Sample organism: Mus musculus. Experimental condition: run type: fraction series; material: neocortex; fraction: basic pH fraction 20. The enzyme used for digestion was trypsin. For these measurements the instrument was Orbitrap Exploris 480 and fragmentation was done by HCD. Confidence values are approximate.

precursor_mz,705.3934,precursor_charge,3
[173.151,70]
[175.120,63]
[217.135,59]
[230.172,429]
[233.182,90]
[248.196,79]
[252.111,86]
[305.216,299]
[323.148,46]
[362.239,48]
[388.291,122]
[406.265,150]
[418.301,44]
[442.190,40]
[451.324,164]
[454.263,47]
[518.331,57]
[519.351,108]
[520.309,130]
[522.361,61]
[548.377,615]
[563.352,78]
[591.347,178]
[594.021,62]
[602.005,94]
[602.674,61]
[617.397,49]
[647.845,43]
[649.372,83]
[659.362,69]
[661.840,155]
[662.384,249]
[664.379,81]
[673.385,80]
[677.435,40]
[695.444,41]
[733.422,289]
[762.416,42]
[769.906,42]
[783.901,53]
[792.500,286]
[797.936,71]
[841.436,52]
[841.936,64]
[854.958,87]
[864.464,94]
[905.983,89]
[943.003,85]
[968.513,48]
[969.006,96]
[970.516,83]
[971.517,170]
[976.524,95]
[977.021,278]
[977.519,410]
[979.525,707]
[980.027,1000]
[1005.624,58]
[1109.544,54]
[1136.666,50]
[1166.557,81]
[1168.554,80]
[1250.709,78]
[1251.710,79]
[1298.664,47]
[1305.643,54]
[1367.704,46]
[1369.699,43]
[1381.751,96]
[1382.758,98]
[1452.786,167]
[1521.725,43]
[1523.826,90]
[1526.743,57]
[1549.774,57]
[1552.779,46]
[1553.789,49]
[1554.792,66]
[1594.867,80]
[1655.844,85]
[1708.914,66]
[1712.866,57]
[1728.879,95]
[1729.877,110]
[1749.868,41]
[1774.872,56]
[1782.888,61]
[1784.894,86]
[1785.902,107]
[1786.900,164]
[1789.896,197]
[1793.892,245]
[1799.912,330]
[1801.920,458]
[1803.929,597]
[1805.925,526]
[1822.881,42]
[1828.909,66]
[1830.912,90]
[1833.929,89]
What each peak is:
305.22 tag ion
406.27 b1
451.32 y1
520.31 b2
548.38 y2
563.35 a3
591.35 b3
661.84 b10^2+
662.38 b4
677.44 y3-18
695.44 y3
733.42 b5
762.42 y11^2+
783.90 b12^2+
792.50 y4
797.94 y12^2+
854.96 y13^2+
864.46 b6
1005.62 y6
1109.54 b8
1136.67 y7
1250.71 y8
1251.71 y8 isotope
1305.64 b10-17
1381.75 y9
1382.76 y9 isotope
1452.79 y10
1523.83 y11
1549.77 b12-17
1594.87 y12
1708.91 y13
Peptide: [TMTpro]-TNAAAMNMGRPFPK[TMTpro] (prob. 0.99)
Monoisotopic mass: 2113.1422 Da | Backbone bonds with an ion: 12 of 13 | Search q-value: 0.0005 | From protein: La-related protein 4 (Larp4, Q8BWW4) | Measured neutral mass: 2113.158 Da | Order taken from the database: G9-R10